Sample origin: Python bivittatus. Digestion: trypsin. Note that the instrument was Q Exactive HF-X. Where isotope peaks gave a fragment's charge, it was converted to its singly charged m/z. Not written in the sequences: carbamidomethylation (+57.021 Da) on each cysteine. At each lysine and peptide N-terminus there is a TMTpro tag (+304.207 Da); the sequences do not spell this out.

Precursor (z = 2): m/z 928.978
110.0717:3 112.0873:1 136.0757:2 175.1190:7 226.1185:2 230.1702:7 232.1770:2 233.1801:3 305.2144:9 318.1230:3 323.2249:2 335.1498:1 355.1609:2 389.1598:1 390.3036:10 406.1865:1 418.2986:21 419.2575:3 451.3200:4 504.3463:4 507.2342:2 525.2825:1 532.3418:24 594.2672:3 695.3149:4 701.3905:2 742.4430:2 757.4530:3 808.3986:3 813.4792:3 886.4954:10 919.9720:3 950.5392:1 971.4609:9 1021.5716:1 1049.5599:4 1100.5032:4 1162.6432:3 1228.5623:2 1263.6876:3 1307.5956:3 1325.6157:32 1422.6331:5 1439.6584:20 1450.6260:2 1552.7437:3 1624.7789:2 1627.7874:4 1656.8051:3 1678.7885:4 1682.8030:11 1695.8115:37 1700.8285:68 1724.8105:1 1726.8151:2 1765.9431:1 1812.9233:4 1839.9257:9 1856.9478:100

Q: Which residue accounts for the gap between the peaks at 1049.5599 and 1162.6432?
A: Observed 113.0833, residue mass 113.0841, matched to leucine or isoleucine (L/I).

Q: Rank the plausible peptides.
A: LNPQEYLTSTACR [99%]

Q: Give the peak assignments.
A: 112.0873 R-NH3 immonium; 136.0757 Y immonium; 175.1190 y1; 305.2144 whole tag; 318.1230 y2-NH3; 335.1498 y2; 355.1609 internal-PQE; 389.1598 y3-NH3; 390.3036 a1; 406.1865 y3; 418.2986 b1; 504.3463 a2; 507.2342 y4; 532.3418 b2; 594.2672 y5; 695.3149 y6; 757.4530 b4; 808.3986 y7; 886.4954 b5; 919.9720 precursor-H2O++; 971.4609 y8; 1049.5599 b6; 1100.5032 y9; 1162.6432 b7; 1228.5623 y10; 1263.6876 b8; 1307.5956 y11-H2O; 1325.6157 y11; 1422.6331 y12-NH3; 1439.6584 y12; 1856.9478 precursor

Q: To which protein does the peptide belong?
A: SWI/SNF complex subunit SMARCC2 isoform X1 (LOC103055365, A0A9F2NBK5), residues 281 to 293 (not unique: other genes encoding it, 1).